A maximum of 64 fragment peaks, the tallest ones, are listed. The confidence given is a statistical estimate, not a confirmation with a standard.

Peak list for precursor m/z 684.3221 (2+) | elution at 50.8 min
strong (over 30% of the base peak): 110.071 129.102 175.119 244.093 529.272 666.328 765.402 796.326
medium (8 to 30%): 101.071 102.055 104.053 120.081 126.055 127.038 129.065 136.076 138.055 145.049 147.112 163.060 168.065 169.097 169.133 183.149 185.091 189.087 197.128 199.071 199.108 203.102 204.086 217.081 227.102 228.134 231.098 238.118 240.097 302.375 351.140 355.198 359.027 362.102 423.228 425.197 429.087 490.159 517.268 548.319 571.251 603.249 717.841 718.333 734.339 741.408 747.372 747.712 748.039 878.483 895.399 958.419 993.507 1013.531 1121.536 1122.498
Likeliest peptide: GADMDIVHPQER - 99%
PTMs: none
Formula: C56H90N18O20S
Calculated monoisotopic mass: 1366.6299 Da
Share of listed intensity explained: 36%
Measured neutral mass: 1366.630 Da
Ion assignments: a2 = 101.071 | E immonium = 102.055 | M immonium = 104.053 | H immonium = 110.071 | b2 = 129.065 | y1 = 175.119 | b3 = 244.093 | int. DMD = 362.102 | b5 = 490.159 | y4 = 529.272 | b6 = 603.249 | y5 = 666.328 | y6 = 765.402 | y7 = 878.483 | y8 = 993.507

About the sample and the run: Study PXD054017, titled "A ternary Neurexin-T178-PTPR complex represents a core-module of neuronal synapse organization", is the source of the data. The study covers Mus musculus and Rattus norvegicus. Multi-epitope affinity purifications with many antibodies against synaptic proteins, using solubilized mouse brain membranes, were analysed by label-free MS to map trans-synaptic protein networks; IgG and target-knockout APs serve as negative controls. Knockdown of the tetraspanin T178B in cultured neurons tested its role in the Neurexin-T178-PTPR core module. Recorded for this sample: material: brain membrane fraction; treatment: none (input membranes); method: Q Exactive HF-X, HCD top25. Digestion: trypsin. Fragmentation used: HCD.